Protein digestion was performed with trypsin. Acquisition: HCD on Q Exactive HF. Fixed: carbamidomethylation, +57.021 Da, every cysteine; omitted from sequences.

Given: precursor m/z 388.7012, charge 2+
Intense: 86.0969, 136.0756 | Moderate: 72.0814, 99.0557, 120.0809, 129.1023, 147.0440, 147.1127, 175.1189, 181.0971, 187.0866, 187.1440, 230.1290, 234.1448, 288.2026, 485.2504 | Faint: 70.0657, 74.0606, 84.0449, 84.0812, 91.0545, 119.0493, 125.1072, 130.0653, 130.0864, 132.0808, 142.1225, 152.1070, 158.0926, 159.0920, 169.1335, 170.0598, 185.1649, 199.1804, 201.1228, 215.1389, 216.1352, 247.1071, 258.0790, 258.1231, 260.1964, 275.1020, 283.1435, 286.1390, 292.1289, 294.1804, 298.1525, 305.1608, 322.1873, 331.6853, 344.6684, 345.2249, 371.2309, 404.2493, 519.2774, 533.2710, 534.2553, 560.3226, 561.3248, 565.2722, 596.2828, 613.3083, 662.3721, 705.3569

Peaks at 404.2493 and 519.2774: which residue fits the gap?
The observed gap, 115.0281, agrees with the residue mass of aspartate (D), 115.0269.

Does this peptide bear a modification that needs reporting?
No, none.

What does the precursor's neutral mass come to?
Multiplying (m/z − 1.00728) by 2 gives a neutral mass of 775.388 Da.

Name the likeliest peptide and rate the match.
AWDGLSK (0.99)

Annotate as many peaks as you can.
imm(K-17) (84.0812), imm(L/I) (86.0969), y1-18 (129.1023), y1-17 (130.0864), y1 (147.1127), imm(W) (159.0920), y2-18 (216.1352), a2 (230.1290), y2 (234.1448), b2 (258.1231), int(DGL) (286.1390), y6-17^2+ (344.6684), y4 (404.2493), y5 (519.2774), y6 (705.3569)

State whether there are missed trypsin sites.
There are none.